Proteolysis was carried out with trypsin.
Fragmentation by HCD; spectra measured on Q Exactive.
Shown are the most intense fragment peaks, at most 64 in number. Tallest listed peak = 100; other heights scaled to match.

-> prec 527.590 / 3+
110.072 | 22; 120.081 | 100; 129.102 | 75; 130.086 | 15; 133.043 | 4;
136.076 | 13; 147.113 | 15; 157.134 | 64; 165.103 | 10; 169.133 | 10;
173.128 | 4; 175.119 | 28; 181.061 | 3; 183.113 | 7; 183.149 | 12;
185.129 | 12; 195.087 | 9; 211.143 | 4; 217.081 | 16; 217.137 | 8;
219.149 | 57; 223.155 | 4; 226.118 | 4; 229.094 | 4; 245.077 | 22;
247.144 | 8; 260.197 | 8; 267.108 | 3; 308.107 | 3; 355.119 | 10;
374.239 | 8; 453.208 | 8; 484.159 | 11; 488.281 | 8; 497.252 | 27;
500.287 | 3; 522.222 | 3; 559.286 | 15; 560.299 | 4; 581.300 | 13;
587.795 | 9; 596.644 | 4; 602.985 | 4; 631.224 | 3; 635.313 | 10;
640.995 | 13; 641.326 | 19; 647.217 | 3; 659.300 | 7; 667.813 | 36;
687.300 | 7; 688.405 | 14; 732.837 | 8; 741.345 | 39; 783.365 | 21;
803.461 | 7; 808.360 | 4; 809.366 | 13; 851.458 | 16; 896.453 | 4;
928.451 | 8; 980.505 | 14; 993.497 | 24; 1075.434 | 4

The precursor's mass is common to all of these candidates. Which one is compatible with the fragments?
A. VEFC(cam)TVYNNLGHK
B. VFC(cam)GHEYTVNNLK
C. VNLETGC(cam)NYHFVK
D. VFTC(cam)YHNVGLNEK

Choice B, VFC(cam)GHEYTVNNLK.

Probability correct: 0.99
Labelled peaks:
- 120.081: imm(F)
- 129.102: y1-H2O
- 219.149: a2
- 741.345: y12²⁺
- 667.813: y11²⁺
- 110.072: imm(H)
- 851.458: y7
- 147.113: y1
- 130.086: y1-NH3
- 559.286: y9²⁺
- 980.505: y8
- 688.405: y6
- 136.076: imm(Y)
- 484.159: int. C(cam)GHE
- 355.119: int. C(cam)GH
- 587.795: y10²⁺
- 195.087: int. GH
- 488.281: y4
- 260.197: y2
- 247.144: b2
- 732.837: y12-NH3²⁺
- 374.239: y3
- 659.300: y11-NH3²⁺
- 229.094: int. NN
- 133.043: imm(C(cam))
- 308.107: int. FC(cam)
- 267.108: int. HE